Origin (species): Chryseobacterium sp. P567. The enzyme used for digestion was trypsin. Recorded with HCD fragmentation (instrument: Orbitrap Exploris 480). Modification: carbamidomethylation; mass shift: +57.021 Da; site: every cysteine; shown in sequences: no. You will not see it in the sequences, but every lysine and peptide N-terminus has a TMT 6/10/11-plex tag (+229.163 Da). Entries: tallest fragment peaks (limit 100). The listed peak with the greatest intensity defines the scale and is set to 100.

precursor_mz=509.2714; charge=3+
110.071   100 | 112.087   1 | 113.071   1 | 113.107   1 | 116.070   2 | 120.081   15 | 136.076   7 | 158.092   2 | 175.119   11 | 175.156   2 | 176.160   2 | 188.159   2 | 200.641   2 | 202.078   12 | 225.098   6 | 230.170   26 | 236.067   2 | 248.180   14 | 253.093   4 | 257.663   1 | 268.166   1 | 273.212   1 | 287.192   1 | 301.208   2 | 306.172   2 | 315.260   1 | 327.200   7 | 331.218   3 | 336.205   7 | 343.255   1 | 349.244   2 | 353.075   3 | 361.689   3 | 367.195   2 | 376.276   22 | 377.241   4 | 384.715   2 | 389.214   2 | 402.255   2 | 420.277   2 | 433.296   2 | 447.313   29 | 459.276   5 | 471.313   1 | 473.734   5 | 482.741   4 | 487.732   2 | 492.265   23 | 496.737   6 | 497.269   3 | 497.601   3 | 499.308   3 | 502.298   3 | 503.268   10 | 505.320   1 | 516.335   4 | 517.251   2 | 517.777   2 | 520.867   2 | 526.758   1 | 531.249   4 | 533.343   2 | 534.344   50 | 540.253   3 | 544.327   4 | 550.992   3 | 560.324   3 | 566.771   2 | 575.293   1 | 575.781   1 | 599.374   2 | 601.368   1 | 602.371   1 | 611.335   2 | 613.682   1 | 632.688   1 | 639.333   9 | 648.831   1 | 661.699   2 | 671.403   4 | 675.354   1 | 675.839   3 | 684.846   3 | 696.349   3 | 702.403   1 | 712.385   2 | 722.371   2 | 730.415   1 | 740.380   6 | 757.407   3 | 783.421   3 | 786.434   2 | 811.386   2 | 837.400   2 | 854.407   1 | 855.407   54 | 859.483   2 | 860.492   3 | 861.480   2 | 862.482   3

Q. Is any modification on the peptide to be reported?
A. None.

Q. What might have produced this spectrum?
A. FDFTDHSAK
Probability: 99%

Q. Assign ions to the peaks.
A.
110.071 → imm H
120.081 → imm F
225.098 → int HS
230.170 → cleaved tag
253.093 → int DH
327.200 → y4-H2O++
336.205 → y4++
349.244 → a1
376.276 → y1
377.241 → b1
384.715 → y5-H2O++
447.313 → y2
487.732 → b6-H2O++
492.265 → b2
496.737 → b6++
503.268 → precursor-H2O+++
516.335 → y3-H2O
517.777 → y7++
531.249 → b7-H2O++
534.344 → y3
540.253 → b7++
566.771 → b8-H2O++
575.293 → y8++
611.335 → a3
639.333 → b3
671.403 → y4
712.385 → a4
722.371 → b4-H2O
740.380 → b4
786.434 → y5
837.400 → b5-H2O
855.407 → b5

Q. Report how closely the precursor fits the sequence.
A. Referenced to the computed m/z of 509.2732, the error is -3.6 ppm.